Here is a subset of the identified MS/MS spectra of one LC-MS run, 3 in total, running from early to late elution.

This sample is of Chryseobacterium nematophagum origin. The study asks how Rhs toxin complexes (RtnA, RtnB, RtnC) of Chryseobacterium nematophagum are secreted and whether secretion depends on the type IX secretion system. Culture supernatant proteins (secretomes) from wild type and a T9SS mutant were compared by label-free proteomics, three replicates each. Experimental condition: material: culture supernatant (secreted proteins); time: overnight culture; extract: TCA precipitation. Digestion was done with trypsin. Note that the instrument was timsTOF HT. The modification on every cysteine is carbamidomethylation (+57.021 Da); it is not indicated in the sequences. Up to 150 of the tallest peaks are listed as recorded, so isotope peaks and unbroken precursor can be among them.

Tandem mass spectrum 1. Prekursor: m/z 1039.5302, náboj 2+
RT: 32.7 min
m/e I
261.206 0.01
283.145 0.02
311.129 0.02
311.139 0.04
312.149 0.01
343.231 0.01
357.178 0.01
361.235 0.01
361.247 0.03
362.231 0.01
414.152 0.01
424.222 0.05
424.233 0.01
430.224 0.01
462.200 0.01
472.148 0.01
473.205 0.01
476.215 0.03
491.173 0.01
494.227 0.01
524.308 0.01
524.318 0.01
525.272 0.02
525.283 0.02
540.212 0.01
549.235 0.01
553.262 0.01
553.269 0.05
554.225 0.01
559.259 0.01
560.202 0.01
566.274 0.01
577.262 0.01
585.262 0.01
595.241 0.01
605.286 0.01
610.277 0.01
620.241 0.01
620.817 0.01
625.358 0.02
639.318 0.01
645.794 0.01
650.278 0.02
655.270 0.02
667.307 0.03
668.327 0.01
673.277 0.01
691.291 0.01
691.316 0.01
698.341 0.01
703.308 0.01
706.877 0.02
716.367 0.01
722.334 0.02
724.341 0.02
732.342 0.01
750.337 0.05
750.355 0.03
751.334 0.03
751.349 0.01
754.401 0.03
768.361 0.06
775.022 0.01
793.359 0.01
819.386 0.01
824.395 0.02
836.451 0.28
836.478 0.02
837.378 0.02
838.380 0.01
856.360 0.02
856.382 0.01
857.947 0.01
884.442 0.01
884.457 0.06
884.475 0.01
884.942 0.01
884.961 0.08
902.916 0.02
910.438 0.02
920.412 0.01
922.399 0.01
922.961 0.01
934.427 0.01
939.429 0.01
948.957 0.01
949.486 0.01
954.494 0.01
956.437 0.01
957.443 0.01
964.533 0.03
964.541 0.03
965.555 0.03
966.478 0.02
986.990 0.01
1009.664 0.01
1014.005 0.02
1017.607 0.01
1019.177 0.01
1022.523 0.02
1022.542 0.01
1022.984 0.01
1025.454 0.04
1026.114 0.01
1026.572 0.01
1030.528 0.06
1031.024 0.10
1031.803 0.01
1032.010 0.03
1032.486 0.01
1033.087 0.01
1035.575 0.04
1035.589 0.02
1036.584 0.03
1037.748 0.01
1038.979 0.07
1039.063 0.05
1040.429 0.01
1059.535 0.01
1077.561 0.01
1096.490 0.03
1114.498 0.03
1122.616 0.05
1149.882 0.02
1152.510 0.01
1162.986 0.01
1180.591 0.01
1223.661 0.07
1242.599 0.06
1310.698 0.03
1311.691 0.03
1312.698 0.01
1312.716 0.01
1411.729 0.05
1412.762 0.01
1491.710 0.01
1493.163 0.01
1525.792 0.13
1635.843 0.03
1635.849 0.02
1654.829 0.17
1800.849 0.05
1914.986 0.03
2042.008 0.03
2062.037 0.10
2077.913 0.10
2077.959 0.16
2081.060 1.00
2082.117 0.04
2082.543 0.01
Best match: YFIENTSTSAKPNTYTLK
Match probability: 99%
Theoretical neutral mass: 2077.0368 Da; Matched intensity: 42%; Observed mass: 2077.046 Da
Annotation:
361.25: y3+
524.31: y4+
625.36: y5+
836.45: y7+
964.54: y8+
1035.59: y9+
1122.62: y10+
1223.66: y11+
1310.70: y12+
1411.73: y13+
1525.79: y14+
1654.83: y15+
884.46: y16++
1914.99: y17+
311.14: b2+
424.22: b3+
553.27: b4+
667.31: b5+
768.36: b6+
956.44: b8+
1114.50: b10+
1242.60: b11+
966.48: b17++
343.23: y3-H2O+
754.40: y14-H2O++
949.49: y17-NH3++
650.28: b5-NH3+
750.36: b6-H2O+
837.38: b7-H2O+
939.43: b8-NH3+
1025.45: b9-H2O+
1096.49: b10-H2O+
1800.85: b16-H2O+
283.15: a2+
525.27: a4+
639.32: a5+
1030.53: prec-H2O++
1031.02: prec-NH3++
357.18: internal IEN
476.22: internal PNTY
577.26: internal PNTYT
838.38: b7-H2O+ 13C
884.96: y16++ 13C
957.44: b8+ 13C
1311.69: y12+ 13C
1312.70: y12+ 13C2

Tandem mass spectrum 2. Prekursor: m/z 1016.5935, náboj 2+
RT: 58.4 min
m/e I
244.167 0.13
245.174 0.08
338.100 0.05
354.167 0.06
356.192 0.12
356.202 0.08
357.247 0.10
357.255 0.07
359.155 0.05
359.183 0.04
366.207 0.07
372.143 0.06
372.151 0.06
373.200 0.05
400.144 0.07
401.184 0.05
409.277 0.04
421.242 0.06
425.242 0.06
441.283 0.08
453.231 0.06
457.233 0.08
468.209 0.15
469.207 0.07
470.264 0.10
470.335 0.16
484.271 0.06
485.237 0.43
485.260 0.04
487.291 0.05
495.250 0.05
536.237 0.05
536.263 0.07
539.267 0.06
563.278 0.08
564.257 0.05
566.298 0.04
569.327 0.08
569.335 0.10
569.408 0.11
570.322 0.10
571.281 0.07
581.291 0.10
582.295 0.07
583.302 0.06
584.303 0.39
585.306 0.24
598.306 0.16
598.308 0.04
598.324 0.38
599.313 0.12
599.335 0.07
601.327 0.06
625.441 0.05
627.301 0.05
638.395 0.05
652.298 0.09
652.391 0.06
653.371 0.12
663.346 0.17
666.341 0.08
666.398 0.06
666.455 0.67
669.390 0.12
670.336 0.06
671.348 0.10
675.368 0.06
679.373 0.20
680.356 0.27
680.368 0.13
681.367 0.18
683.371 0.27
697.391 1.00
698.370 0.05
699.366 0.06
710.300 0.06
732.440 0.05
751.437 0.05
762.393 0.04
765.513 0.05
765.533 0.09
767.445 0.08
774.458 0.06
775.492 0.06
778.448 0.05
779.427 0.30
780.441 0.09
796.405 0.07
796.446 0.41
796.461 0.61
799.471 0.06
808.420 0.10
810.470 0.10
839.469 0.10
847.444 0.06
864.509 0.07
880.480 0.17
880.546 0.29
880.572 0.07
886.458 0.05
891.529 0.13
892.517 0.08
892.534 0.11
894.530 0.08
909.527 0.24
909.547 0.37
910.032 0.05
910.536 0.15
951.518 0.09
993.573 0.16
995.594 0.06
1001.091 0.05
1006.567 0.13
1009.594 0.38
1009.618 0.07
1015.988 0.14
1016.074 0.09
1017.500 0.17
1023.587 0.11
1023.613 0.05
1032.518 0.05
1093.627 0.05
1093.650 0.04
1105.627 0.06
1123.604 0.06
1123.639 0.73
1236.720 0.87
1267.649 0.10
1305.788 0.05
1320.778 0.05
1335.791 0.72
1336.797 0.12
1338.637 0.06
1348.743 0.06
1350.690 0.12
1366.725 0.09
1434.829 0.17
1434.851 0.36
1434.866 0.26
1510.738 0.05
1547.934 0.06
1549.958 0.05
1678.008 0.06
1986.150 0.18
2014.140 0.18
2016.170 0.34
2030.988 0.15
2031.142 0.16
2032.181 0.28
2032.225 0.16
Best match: LNQELVVLNEDVPVLIPK
Match probability: 99%
Theoretical neutral mass: 2031.1616 Da; Matched intensity: 51%; Observed mass: 2031.172 Da
Annotation:
244.17: y2+
357.25: y3+
470.34: y4+
569.41: y5+
666.46: y6+
765.53: y7+
880.55: y8+
1009.59: y9+
1123.64: y10+
1236.72: y11+
1335.79: y12+
1434.85: y13+
1547.93: y14+
356.19: b3+
485.24: b4+
598.32: b5+
697.39: b6+
796.46: b7+
909.55: b8+
1023.59: b9+
1267.65: b11+
1366.73: b12+
1105.63: y10-H2O+
894.53: y16-NH3++
951.52: y17-NH3++
468.21: b4-NH3+
581.29: b5-NH3+
679.37: b6-H2O+
680.36: b6-NH3+
778.45: b7-H2O+
779.43: b7-NH3+
891.53: b8-H2O+
892.52: b8-NH3+
1006.57: b9-NH3+
570.32: a5+
669.39: a6+
995.59: a9+
2032.18: prec+
372.15: internal NQE
470.26: internal QELV
582.30: b5-NH3+ 13C
892.53: b8-H2O+ 13C
1336.80: y12+ 13C

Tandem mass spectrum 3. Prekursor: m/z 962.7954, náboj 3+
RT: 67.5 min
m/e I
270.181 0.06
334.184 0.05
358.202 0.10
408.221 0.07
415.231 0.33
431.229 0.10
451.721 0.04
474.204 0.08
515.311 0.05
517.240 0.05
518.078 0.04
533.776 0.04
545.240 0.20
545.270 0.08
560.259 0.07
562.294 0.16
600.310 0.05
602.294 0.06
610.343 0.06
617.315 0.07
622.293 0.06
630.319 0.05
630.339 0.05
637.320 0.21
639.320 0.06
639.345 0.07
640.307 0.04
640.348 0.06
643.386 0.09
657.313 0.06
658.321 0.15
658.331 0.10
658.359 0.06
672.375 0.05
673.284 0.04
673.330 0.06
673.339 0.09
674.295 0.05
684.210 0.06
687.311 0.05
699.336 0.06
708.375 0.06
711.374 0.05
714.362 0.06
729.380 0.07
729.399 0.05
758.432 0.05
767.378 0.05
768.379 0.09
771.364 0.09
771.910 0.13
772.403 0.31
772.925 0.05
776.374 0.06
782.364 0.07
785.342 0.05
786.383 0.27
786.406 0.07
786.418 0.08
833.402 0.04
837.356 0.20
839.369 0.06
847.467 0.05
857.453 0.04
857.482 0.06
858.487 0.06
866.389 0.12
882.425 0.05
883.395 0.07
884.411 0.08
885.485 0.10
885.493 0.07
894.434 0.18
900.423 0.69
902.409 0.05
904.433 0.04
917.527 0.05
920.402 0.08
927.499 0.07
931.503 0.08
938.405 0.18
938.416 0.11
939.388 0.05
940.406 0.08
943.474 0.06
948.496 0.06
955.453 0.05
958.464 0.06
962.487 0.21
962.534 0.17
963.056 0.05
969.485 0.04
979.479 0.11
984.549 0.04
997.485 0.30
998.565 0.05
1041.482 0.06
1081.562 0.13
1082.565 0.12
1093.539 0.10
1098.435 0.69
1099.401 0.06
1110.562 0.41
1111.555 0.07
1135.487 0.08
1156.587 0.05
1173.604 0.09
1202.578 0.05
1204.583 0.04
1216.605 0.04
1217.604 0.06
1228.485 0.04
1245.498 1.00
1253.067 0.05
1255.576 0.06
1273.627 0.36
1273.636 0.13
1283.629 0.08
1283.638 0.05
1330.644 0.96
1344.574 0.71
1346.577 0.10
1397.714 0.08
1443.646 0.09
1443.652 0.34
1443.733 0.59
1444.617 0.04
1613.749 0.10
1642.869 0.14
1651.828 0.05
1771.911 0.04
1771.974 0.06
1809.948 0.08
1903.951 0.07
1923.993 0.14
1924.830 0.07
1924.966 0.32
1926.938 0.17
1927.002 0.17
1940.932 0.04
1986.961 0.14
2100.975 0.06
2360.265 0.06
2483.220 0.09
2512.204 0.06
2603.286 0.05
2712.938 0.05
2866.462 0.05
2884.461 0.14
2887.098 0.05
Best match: VQMDAIQNPLYGLVVFCTDCFGPNK
Match probability: 99%
Theoretical neutral mass: 2885.3550 Da; Matched intensity: 50%; Observed mass: 2885.364 Da
Annotation:
415.23: y4+
562.29: y5+
837.36: y7+
938.41: y8+
1098.44: y9+
1245.50: y10+
1344.57: y11+
1443.65: y12+
1613.75: y14+
1986.96: y17+
2100.98: y18+
474.20: b4+
545.24: b5+
658.32: b6+
786.38: b7+
900.42: b8+
997.49: b9+
1110.56: b10+
1273.63: b11+
1330.64: b12+
1443.73: b13+
545.27: y5-NH3+
920.40: y8-H2O+
1228.49: y10-NH3+
640.31: b6-H2O+
768.38: b7-H2O+
882.43: b8-H2O+
883.40: b8-NH3+
979.48: b9-H2O+
1093.54: b10-NH3+
1771.91: b16-NH3+
969.49: a9+
1082.57: a10+
270.18: internal GLV
431.23: internal PLYG
643.39: internal PLYGLV